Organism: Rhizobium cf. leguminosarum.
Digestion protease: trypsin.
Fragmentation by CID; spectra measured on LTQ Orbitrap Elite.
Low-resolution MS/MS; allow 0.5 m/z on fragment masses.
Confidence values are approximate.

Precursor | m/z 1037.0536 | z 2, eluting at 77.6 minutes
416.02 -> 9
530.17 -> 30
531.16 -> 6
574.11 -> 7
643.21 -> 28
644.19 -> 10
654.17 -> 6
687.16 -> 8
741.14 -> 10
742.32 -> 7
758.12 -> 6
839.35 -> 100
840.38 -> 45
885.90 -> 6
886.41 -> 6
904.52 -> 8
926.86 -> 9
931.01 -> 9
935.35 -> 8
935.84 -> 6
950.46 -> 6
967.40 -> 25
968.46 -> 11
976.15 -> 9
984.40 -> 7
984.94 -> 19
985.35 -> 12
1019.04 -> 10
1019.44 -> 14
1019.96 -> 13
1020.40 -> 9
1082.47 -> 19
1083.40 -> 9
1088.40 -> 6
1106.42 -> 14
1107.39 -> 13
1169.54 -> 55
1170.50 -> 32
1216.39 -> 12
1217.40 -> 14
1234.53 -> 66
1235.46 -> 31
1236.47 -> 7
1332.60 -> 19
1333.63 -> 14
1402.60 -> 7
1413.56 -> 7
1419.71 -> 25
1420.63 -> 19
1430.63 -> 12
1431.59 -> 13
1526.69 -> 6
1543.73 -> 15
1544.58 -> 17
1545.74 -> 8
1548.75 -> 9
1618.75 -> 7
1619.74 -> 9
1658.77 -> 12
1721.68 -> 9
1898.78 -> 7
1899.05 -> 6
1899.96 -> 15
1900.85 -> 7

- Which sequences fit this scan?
  VIEIAQSYSDQPVLNQLR - 0.99

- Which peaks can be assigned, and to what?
  y3+ 416.02; y4+ 530.17; y4+ iso1 531.16; y5+ 643.21; y5+ iso1 644.19; b6+ 654.17; y6+ 742.32; y7+ 839.35; y7+ iso1 840.38; b8-H2O+ 886.41; b8+ 904.52; y16++ 931.01; y8-NH3+ 950.46; y8+ 967.40; y8+ iso1 968.46; y9+ 1082.47; y9+ iso1 1083.40; b10-H2O+ 1088.40; b10+ 1106.42; y10+ 1169.54; y10+ iso1 1170.50; b11-H2O+ 1216.39; b11-NH3+ 1217.40; b11+ 1234.53; b11+ iso1 1235.46; y11+ 1332.60; y11+ iso1 1333.63; b13-NH3+ 1413.56; y12+ 1419.71; y12+ iso1 1420.63; b13+ 1430.63; b14-NH3+ 1526.69; b14+ 1543.73; b14+ iso1 1544.58; y14+ 1618.75; b17+ 1898.78

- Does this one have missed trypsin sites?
  It has none.

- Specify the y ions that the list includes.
  y3, y4, y5, y6, y7, y8, y9, y10, y11, y12, y14 and y16.